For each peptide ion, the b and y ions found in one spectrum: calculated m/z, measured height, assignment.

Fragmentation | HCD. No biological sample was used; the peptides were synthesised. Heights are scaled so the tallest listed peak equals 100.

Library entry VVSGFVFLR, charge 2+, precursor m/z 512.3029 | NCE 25
175.119 2 "y1", 199.144 42 "b2", 286.176 4 "b3", 341.208 1 "y5^2", 413.235 2 "y7^2", 435.271 6 "y3", 462.769 2 "y8^2", 490.266 2 "b5",
534.340 8 "y4", 681.408 4 "y5", 738.430 9 "y6", 825.462 100 "y7", 924.530 5 "y8"

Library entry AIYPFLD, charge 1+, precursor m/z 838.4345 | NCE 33
185.128 16 "b2", 247.129 18 "y2", 348.192 9 "b3", 394.197 10 "y3", 445.245 6 "b4", 491.250 100 "y4", 592.313 5 "b5", 654.313 33 "y5",
705.397 3 "b6"

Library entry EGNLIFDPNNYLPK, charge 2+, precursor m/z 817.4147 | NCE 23
147.113 1 "y1", 244.166 37 "y2", 301.114 29 "b3", 357.250 9 "y3", 414.198 46 "b4", 520.313 2 "y4", 527.282 38 "b5", 610.819 2 "y10^2",
634.356 1 "y5", 667.361 1 "y11^2", 674.351 9 "b6", 724.383 1 "y12^2", 789.378 11 "b7", 845.452 43 "y7", 960.479 33 "y8", 1107.547 100 "y9",
1220.631 29 "y10", 1277.580 3 "b11", 1333.715 3 "y11", 1390.664 7 "b12"

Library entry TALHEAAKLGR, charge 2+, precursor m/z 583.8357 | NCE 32
173.092 20 "b2", 175.119 8 "y1", 232.140 5 "y2", 286.176 3 "b3", 345.224 7 "y3", 372.722 2 "y7^2", 423.235 21 "b4", 441.251 100 "y8^2",
473.319 9 "y4", 497.793 38 "y9^2", 533.312 12 "y10^2", 544.357 16 "y5", 552.278 14 "b5", 615.394 53 "y6", 623.315 7 "b6", 694.352 4 "b7",
744.436 78 "y7", 822.447 2 "b8", 881.495 39 "y8", 992.552 1 "b10", 994.579 8 "y9"

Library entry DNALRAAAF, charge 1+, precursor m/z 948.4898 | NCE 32
230.077 15 "b2", 301.114 31 "b3", 414.198 5 "b4", 535.299 5 "y5", 570.299 19 "b5", 712.374 4 "b7", 719.420 4 "y7", 783.411 10 "b8",
833.463 100 "y8"

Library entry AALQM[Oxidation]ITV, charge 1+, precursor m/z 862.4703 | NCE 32
143.081 7 "b2", 219.134 13 "y2", 256.166 28 "b3", 384.224 56 "b4", 479.253 16 "y4", 531.260 100 "b5", 607.312 7 "y5", 644.344 20 "b6",
745.391 8 "b7"

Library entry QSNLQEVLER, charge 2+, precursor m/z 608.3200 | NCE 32
175.119 39 "y1", 216.098 27 "b2", 304.162 26 "y2", 330.141 15 "b3", 387.211 2 "y6^2", 417.246 55 "y3", 443.225 9 "b4", 443.753 2 "y7^2",
516.314 53 "y4", 645.357 95 "y5", 773.415 100 "y6", 886.499 32 "y7", 1000.542 44 "y8", 1087.574 19 "y9"

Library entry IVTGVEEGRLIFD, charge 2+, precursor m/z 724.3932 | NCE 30
134.045 5 "y1", 213.160 66 "b2", 281.113 57 "y2", 314.207 10 "b3", 371.229 16 "b4", 470.297 8 "b5", 471.256 7 "b9^2", 527.798 5 "b10^2",
720.404 28 "y6", 849.446 30 "y7", 941.505 8 "b9", 978.489 73 "y8", 1054.589 20 "b10", 1077.557 16 "y9", 1134.579 48 "y10", 1167.673 29 "b11",
1235.627 100 "y11", 1334.695 7 "y12"

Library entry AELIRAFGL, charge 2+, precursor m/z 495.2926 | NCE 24
132.102 10 "y1", 189.123 24 "y2", 201.087 65 "b2", 314.171 21 "b3", 336.192 5 "y3", 395.253 27 "y7^2", 401.235 2 "b7^2", 407.229 2 "y4",
427.255 3 "b4", 429.745 3 "b8^2", 459.774 2 "y8^2", 563.330 27 "y5", 583.356 6 "b5", 654.393 8 "b6", 676.414 48 "y6", 789.498 100 "y7",
801.462 29 "b7", 858.483 15 "b8", 918.541 4 "y8"

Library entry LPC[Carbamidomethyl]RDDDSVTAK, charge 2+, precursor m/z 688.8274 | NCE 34
147.113 98 "y1", 211.144 4 "b2", 218.150 87 "y2", 319.198 74 "y3", 371.175 1 "b3", 418.266 6 "y4", 436.682 11 "b7^2", 480.198 25 "b8^2",
505.298 26 "y5", 527.276 6 "b4", 529.732 7 "b9^2", 580.256 10 "b10^2", 583.759 4 "y10^2", 615.775 5 "b11^2", 620.325 9 "y6", 632.285 38 "y11^2",
642.303 7 "b5", 735.352 2 "y7", 757.330 30 "b6", 850.379 6 "y8", 872.357 100 "b7", 959.389 79 "b8", 1058.457 53 "b9", 1159.505 28 "b10",
1166.511 6 "y10", 1230.542 29 "b11", 1263.563 7 "y11"

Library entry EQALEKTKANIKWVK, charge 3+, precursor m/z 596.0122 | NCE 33
147.113 100 "y1", 246.181 30 "y2", 258.108 30 "b2", 329.146 16 "b3", 394.245 5 "y6^2", 429.763 9 "y7^2", 432.261 27 "y3", 493.811 7 "y8^2",
544.335 7 "y9^2", 560.355 16 "y4", 608.382 34 "y10^2", 672.904 39 "y11^2", 729.446 34 "y12^2", 764.964 73 "y13^2", 787.482 14 "y6", 820.462 9 "b14^2",
858.520 20 "y7", 986.615 9 "y8", 1087.662 16 "y9"

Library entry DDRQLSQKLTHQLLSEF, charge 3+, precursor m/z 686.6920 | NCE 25
166.086 90 "y1", 295.129 12 "y2", 382.161 20 "y3", 486.249 2 "b8^2", 495.245 5 "y4", 542.791 3 "b9^2", 593.315 8 "b10^2", 608.329 5 "y5",
628.305 5 "b5", 661.844 19 "b11^2", 725.873 20 "b12^2", 782.416 42 "b13^2", 838.958 100 "b14^2", 843.396 7 "b7", 873.446 15 "y7", 882.474 58 "b15^2",
946.995 83 "b16^2"

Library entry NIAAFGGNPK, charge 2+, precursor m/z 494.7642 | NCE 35
147.113 5 "y1", 228.134 50 "b2", 244.166 45 "y2", 299.171 24 "b3", 310.164 2 "y6^2", 358.208 8 "y3", 370.208 3 "b4", 415.230 7 "y4",
472.251 29 "y5", 619.320 36 "y6", 690.357 40 "y7", 761.394 100 "y8"